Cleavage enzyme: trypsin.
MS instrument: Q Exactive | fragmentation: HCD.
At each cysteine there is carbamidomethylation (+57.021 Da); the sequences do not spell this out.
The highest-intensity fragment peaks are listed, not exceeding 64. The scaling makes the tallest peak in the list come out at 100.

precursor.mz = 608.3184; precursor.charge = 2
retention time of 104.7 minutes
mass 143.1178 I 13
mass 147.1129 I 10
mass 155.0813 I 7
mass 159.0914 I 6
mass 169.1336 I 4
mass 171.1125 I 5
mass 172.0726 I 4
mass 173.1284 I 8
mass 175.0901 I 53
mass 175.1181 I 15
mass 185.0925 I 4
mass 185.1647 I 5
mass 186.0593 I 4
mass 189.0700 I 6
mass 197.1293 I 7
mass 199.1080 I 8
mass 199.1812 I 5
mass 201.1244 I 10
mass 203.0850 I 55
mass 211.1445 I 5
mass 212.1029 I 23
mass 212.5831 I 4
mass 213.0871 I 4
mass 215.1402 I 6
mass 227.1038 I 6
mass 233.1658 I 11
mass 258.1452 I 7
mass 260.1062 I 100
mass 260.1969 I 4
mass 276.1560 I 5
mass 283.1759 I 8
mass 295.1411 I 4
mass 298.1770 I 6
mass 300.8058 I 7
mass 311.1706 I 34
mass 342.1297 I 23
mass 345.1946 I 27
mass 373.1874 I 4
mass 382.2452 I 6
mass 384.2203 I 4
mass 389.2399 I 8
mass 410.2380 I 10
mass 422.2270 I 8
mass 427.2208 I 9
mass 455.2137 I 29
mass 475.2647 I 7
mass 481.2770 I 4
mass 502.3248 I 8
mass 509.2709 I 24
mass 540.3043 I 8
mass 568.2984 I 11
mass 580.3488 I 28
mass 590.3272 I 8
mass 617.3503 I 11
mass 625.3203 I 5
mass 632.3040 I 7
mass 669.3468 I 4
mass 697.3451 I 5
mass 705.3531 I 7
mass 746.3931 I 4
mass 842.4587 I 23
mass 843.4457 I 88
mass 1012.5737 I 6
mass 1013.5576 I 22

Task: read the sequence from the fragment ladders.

With a charge of 2+, the precursor at m/z 608.3184 amounts to 1214.622 Da as a neutral molecule.

y ions, from the C-terminus, starting at water plus a proton (19.018):
y1 147.1129: +128.0951 = K
y2 276.1560: +129.0431 = perhaps E
y3 389.2399: +113.0839 = L/I
y4 502.3248: +113.0849 = L/I
y5 617.3503: +115.0255 = D
y6 746.3931: +129.0428 = E
y7 843.4457: +97.0526 = P
y9 1013.5576: +170.1119 = a gap consistent with A + V, or G + L/I
Gap between the last y ion and the whole peptide (MH+): 202.07 = a gap consistent with A + M, or D + S

We read the b series from the N-terminus, starting from a proton (1.007):
b2 203.0850: +202.0777 = a gap consistent with A + M, or D + S, or T + T
b3 260.1062: +57.0212 = G
b4 373.1874: +113.0812 = L/I

Partial sequence: [202.0777 Da]GLPEDLL[129.0431 Da]K. I and L are not distinguished.

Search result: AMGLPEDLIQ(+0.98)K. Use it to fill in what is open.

AM accounts for the 202.0777 gap (calc. 202.078).
Q(+0.98) accounts for the 129.0431 gap (calc. 129.043).
Its calculated mass is 1214.622 Da, and the precursor gives 1214.622.

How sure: almost certain
Assigned peaks:
143.1178,internal GL-CO
147.1129,y1
171.1125,internal GL
175.0901,a2
189.0700,internal MG
199.1080,internal PE-CO
203.0850,b2
211.1445,internal LP
227.1038,internal PE
258.1452,y2-H2O
260.1062,b3
276.1560,y2
342.1297,internal PED
345.1946,a4
373.1874,b4
389.2399,y3
422.2270,y7++
455.2137,internal LPED
502.3248,y4
568.2984,internal PEDLI
617.3503,y5
697.3451,internal PEDLIQ(+0.98)
746.3931,y6
843.4457,y7
1013.5576,y9